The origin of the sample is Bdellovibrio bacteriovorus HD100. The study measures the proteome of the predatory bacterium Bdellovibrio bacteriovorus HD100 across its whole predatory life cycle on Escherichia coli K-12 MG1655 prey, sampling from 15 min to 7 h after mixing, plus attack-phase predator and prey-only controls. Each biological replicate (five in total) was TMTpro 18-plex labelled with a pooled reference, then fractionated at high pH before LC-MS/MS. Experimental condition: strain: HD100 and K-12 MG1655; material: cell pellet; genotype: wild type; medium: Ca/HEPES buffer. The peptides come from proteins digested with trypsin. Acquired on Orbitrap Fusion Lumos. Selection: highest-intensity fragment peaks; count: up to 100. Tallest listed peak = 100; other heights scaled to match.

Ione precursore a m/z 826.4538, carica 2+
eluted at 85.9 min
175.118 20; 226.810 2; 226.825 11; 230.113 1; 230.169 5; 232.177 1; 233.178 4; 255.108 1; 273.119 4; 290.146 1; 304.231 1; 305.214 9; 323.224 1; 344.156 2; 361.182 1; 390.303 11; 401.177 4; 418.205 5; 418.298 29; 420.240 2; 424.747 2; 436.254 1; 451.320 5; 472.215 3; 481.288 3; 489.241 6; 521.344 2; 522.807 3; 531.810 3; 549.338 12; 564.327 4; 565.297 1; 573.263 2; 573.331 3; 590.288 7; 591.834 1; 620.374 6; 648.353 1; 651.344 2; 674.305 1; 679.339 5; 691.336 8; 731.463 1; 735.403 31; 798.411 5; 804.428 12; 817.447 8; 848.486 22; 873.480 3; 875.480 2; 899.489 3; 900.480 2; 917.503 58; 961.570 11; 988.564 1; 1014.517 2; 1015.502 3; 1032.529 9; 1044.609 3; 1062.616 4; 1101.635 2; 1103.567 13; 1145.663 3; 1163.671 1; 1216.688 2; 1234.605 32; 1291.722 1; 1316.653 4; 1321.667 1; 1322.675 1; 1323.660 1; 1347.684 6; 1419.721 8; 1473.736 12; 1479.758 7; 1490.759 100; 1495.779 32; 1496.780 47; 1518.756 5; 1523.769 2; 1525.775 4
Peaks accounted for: 175.12 is y1 +R | 290.15 is y2 +D | 361.18 is y3 +A | 418.21 is y4 +G | 489.24 is y5 +A | 590.29 is y6 +T | 691.34 is y7 +T | 917.50 is y9 +LL | 1032.53 is y10 +D | 1103.57 is y11 +A | 1234.61 is y12 +M | 418.30 is b1 +[TMTpro]-L | 549.34 is b2 +M | 620.37 is b3 +A | 735.40 is b4 +D | 848.49 is b5 +L | 961.57 is b6 +L | 1062.62 is b7 +T | 1163.67 is b8 +T | 1291.72 is b10 +AG | 273.12 is y2-NH3 | 344.16 is y3-NH3 | 401.18 is y4-NH3 | 472.22 is y5-NH3 | 573.26 is y6-NH3 | 674.31 is y7-NH3 | 899.49 is y9-H2O | 900.48 is y9-NH3 | 1014.52 is y10-H2O | 1015.50 is y10-NH3 | 1044.61 is b7-H2O | 1145.66 is b8-H2O | 1216.69 is b9-H2O | 390.30 is a1 | 521.34 is a2 | 817.45 is prec-H2O²⁺ | 230.11 is TAG internal | 305.21 is cleaved tag
Interpretation: [TMTpro]-LMADLLTTAGADR (50%); or [TMTpro]-LMADLITTAGADR (50%)